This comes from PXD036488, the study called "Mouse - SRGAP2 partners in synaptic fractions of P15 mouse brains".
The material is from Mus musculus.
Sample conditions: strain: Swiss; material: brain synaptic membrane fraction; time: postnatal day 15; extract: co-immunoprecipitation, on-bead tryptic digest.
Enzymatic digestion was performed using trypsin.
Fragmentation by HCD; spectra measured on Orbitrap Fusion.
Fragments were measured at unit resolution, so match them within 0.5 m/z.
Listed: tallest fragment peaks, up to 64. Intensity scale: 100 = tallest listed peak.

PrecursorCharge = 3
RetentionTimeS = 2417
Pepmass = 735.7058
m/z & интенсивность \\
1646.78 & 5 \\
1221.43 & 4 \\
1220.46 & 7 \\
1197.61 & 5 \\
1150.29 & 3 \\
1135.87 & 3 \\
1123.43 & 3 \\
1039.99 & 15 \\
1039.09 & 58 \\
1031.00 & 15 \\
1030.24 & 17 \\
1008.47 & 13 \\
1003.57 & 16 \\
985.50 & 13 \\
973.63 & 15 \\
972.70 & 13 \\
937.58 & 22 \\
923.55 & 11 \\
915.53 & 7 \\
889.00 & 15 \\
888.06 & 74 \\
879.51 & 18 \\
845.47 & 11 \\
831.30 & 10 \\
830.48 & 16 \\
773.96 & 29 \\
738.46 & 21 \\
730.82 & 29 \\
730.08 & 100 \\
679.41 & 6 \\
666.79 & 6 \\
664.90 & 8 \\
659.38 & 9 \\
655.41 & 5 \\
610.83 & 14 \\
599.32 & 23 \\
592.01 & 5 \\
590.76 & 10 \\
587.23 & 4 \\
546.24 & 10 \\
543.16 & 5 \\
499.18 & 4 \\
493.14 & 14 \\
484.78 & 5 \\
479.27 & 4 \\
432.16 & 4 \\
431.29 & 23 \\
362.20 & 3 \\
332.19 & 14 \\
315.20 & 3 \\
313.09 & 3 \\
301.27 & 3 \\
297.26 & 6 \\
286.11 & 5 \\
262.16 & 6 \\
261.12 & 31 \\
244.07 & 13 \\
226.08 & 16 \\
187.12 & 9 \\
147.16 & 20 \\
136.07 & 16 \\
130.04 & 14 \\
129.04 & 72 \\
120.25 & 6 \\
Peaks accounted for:
- 129.04: y1-H2O+
- 147.16: y1+
- 244.07: y4++
- 493.14: b8++
- 610.83: y11++
- 659.38: y12++
- 730.08: parent-H2O+++
- 845.47: y8-H2O+
- 888.06: b7+
- 889.00: b7+ iso1
- 973.63: y9-H2O+
- 985.50: b8+
- 1030.24: b18++
- 1197.61: b10-NH3+
- 1220.46: y11+
- 1221.43: y11+ iso1
Putative peptide: WDVEKETPTQKSSSDLQVK
Confidence: 90%
Elemental formula: C95H153N25O35 | Calculated mass: 2204.0961 Da | Error: -0.2 ppm | Explained intensity: 42% | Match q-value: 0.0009 | From protein: Deubiquitinase MYSM1 (Mysm1, Q69Z66) | Residues: 166-184 | Protein's organism: Mus musculus | Order taken from the database: W1-T7, T9-D15, L16-V18